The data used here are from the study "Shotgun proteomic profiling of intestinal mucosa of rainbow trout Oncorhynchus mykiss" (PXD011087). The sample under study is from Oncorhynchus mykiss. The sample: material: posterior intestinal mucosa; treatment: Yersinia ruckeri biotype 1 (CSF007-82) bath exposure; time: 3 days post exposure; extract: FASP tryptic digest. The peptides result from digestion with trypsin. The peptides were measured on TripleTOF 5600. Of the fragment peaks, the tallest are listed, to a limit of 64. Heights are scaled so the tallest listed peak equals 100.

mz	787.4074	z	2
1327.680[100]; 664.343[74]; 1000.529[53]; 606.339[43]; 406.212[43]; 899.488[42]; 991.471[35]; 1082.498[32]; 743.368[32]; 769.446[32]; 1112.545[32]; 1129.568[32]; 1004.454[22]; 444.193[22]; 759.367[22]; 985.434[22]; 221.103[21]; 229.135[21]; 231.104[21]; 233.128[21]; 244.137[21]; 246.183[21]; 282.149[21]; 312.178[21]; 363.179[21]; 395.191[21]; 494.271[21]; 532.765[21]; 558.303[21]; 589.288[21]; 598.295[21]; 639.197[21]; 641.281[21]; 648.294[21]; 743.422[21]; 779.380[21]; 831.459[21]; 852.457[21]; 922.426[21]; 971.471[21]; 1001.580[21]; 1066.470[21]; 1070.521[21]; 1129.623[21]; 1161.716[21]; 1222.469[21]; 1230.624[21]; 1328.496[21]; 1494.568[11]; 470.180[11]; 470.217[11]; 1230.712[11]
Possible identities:
1. FVPTETGVHTVC(cam)VK (very strong, 99%)
Mods: carbamidomethylation on C12 | Formula: C70H112N18O21S | Error: +2.1 ppm | Matched intensity: 36% | Stretches of unproven order: F1-V2, G7-H9, T10-V11, V13-K14
Matched peaks: y2+ at 246.183; y3+ at 406.212; y5+ at 606.339; y8+ at 899.488; y9+ at 1000.529; y10+ at 1129.568; y11+ at 1230.624; y12+ at 1327.680; y12++ at 664.343; y10-NH3+ at 1112.545; b2-H2O+ at 229.135